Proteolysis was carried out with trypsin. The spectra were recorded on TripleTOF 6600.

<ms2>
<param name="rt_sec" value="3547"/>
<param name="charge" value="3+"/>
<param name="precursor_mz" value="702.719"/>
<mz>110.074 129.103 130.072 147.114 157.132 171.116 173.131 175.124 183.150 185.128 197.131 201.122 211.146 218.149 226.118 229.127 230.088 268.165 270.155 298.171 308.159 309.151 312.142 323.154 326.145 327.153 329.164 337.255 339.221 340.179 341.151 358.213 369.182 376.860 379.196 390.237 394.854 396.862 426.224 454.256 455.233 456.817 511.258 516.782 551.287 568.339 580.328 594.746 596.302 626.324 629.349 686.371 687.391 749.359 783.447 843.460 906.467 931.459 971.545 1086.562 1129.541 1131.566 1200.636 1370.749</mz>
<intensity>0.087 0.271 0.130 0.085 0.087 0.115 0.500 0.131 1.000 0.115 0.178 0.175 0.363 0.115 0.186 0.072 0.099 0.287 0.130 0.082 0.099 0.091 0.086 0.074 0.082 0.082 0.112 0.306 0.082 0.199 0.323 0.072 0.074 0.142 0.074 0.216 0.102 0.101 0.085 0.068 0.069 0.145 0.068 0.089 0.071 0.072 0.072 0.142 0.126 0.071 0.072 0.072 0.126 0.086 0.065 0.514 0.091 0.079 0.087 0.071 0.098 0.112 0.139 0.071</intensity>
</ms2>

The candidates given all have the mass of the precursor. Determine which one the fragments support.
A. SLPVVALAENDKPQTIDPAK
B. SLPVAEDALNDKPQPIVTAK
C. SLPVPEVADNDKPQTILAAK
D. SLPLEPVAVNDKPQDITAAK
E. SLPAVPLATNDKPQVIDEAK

D.

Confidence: 99%
Assignments: y1-H2O at 129.103, y1 at 147.114, a2 at 173.131, b2 at 201.122, y2 at 218.149, PVA internal at 268.165, b3 at 298.171, y4 at 390.237, PVAVND internal at 596.302, y8 at 843.460, y9 at 971.545, y10 at 1086.562, y11 at 1200.636, y13 at 1370.749